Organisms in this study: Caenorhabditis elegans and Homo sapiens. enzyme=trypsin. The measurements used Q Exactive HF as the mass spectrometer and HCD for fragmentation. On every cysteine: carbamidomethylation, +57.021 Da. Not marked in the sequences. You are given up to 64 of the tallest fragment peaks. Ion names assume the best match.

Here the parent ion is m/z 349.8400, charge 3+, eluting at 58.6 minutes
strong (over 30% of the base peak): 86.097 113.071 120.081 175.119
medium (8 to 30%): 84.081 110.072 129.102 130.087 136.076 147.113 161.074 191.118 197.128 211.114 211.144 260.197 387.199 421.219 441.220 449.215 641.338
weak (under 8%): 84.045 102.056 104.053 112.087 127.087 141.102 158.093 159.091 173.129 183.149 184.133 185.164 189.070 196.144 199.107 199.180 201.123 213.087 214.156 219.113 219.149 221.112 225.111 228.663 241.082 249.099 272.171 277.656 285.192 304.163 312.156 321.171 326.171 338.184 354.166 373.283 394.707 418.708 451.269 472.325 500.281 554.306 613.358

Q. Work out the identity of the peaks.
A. 175.119 y1 +R, 304.163 y2 +E, 441.220 y3 +H, 221.112 y3^2, 554.306 y4 +L, 277.656 y4^2, 641.338 y5 +S, 321.171 y5^2, 394.707 y6^2 +F, 189.070 b2 +GM, 158.093 y1-17, 421.219 y7-18^2, 161.074 a2, 173.129 int SL-28, 191.118 int AF-28, 201.123 int SL, 219.113 int AF, 338.184 int SLH, 84.045 Imm-E-18, 86.097 Imm-L/I, 102.056 Imm-E, 104.053 Imm-M, 110.072 Imm-H, 112.087 Imm-R-17, 120.081 Imm-F

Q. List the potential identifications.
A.
1. GMAFSLHER (confidence 99%)

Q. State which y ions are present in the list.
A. y1, y2, y3, y4, y5 and y6.

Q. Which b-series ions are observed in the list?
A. b2.

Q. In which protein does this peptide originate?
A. Malic enzyme (men-1, Q9U296, Caenorhabditis elegans), residues 63 to 71.

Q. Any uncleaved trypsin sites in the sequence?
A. There are none.